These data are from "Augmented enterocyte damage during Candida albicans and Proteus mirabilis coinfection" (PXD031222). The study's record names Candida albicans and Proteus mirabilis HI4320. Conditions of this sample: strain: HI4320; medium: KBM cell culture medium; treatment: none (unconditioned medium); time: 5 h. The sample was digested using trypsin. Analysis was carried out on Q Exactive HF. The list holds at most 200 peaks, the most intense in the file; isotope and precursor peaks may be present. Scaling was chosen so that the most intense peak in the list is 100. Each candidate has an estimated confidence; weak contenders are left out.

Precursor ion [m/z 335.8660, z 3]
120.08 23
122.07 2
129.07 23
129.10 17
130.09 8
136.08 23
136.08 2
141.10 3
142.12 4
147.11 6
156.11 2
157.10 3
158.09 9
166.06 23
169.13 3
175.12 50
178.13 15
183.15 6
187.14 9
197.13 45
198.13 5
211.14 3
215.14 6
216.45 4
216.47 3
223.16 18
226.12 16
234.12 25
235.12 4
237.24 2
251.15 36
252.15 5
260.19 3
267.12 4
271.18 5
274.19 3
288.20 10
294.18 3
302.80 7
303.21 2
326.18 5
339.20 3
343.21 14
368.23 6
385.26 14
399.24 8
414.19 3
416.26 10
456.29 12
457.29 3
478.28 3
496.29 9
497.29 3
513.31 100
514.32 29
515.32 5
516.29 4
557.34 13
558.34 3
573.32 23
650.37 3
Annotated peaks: 175.12 (y1 +R), 288.20 (y2 +L), 416.26 (y3 +Q), 513.31 (y4 +P), 650.37 (y5 +H), 158.09 (y1-NH3), 271.18 (y2-NH3), 399.24 (y3-NH3), 496.29 (y4-NH3), 215.14 (a2), 497.29 (y4-NH3 iso1), 514.32 (y4 iso1), 515.32 (y4 iso2)
Top hit: EILHPQLR
Match confidence: 0.99
Elemental formula: C45H76N14O12
Mass error: -0.5 ppm
Explained intensity: 35%
Bond coverage: 5 of 7